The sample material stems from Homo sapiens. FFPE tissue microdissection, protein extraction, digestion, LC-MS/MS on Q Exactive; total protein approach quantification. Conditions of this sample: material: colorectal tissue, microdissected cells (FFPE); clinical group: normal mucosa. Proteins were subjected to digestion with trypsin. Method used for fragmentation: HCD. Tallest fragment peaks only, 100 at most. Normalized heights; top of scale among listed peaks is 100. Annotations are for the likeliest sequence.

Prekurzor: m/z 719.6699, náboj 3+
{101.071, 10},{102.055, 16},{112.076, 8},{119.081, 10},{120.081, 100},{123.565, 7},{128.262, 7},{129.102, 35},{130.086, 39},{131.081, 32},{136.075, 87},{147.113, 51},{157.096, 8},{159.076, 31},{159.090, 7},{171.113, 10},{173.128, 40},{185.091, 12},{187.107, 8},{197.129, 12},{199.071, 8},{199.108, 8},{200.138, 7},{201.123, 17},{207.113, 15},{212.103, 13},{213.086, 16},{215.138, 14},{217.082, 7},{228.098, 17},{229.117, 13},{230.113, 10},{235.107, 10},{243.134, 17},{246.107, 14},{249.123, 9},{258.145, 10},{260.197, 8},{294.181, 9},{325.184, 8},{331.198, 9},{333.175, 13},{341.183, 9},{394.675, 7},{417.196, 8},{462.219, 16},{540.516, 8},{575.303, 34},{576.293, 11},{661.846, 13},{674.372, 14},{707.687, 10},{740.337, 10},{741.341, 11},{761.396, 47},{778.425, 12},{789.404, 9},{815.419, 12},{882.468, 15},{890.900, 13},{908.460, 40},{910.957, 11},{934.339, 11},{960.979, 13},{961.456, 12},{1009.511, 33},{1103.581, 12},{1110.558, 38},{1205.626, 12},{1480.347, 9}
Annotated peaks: 147.113 is y1, 333.175 is y3, 462.219 is y4, 575.303 is y5, 674.372 is y6, 761.396 is y7, 908.460 is y8, 1009.511 is y9, 1110.558 is y10, 159.076 is b2, 246.107 is b3, 934.339 is b10, 129.102 is y1-H2O, 130.086 is y1-NH3, 258.145 is y2-H2O, 1205.626 is y11-H2O, 890.900 is y17-H2O 2+, 228.098 is b3-H2O, 341.183 is b4-H2O, 131.081 is a2, 173.128 is int SL-CO, 187.107 is int SV, 197.129 is int LT-H2O, 201.123 is int SL, 207.113 is int FS-CO, 215.138 is int LT, 229.117 is int LD, 235.107 is int FS, 243.134 is int LE, 249.123 is int TF, 102.055 is imm. E, 120.081 is imm. F
Candidate sequences:
1) SASLDN[+0.9840]GGC[+57.0215]ALTTFSVLEGEK [99%]
Chemical formula: C90H145N23O36S | Theoretical neutral mass: 2155.9943 Da | Mass error: -3.0 ppm | Intensity explained: 63% | From protein: Sterol O-acyltransferase 1 (SOAT1, P35610) | Species: Homo sapiens